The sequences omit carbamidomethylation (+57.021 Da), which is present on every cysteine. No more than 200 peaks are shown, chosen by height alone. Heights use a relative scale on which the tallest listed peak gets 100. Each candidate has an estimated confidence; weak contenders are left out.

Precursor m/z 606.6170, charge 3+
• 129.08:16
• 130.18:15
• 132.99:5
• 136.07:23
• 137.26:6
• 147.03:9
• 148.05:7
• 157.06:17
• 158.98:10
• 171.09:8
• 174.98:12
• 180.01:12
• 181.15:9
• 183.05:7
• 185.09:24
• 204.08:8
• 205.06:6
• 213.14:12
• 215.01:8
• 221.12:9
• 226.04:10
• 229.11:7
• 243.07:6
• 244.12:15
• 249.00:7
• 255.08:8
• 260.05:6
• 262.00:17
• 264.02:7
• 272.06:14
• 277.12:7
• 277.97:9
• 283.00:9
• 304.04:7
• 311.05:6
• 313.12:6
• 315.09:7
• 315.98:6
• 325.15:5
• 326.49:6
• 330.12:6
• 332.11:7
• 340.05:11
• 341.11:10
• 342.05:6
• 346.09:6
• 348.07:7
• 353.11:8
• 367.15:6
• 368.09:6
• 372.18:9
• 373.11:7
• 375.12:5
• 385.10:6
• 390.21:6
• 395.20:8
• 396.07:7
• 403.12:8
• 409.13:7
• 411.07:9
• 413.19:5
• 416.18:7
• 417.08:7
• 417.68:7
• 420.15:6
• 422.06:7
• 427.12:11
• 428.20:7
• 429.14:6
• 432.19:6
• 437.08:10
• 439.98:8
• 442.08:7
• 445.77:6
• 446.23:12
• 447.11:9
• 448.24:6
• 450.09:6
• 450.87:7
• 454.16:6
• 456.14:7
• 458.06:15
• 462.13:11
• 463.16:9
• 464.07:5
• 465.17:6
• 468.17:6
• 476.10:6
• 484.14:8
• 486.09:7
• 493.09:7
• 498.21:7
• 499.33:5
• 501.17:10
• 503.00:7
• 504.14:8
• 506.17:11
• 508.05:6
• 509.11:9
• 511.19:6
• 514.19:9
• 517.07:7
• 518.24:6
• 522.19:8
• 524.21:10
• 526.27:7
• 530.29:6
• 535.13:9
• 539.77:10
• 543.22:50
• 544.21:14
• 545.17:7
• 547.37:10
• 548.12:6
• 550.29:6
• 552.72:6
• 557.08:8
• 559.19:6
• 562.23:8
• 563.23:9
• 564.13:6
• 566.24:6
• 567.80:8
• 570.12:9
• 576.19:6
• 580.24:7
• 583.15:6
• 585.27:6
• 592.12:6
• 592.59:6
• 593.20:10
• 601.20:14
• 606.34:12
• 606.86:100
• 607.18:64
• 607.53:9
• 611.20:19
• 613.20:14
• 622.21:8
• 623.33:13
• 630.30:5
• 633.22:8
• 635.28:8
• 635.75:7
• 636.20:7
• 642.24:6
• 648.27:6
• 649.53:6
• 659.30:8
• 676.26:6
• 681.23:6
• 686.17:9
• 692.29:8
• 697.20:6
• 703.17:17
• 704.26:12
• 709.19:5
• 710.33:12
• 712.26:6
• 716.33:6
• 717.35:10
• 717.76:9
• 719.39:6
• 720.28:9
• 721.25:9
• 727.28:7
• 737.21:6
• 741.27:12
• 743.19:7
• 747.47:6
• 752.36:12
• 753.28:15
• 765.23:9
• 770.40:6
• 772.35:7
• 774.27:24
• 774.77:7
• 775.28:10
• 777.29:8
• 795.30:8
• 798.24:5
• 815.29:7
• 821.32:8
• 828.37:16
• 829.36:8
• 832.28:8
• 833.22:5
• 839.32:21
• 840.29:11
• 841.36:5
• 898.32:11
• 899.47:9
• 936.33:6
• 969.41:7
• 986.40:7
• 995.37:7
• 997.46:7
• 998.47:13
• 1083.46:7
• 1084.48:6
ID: SPPSLEVEFECPNQGK
P(correct): 0.99
Molecular formula: C78H120N20O28S
Calculated monoisotopic mass: 1816.8302 Da
Precursor mass error: -0.5 ppm
Intensity explained: 13%
Backbone bonds with an ion: 11 of 15
Neutral mass: 1816.829 Da
Order not fixed by the main ion series: S1-P2, P3-E6
Peak identities: 129.08 y1-H2O, 147.03 y1, 157.06 a2, 185.09 b2, 204.08 y2, 332.11 y3, 446.23 y4, 543.22 y5, 544.21 y5 13C, 611.20 b6, 703.17 y6, 710.33 b7, 832.28 y7, 839.32 b8, 840.29 b8 13C, 986.40 b9

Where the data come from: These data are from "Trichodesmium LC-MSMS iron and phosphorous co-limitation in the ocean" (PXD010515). Source species: Trichodesmium erythraeum IMS101. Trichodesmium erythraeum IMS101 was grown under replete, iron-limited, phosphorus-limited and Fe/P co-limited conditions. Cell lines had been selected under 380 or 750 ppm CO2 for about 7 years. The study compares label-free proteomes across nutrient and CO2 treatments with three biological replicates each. Experimental condition: strain: IMS101. Digestion of the proteins employed trypsin. The instrument used was Orbitrap Fusion. The fragment scans are low resolution (about ±0.5 m/z).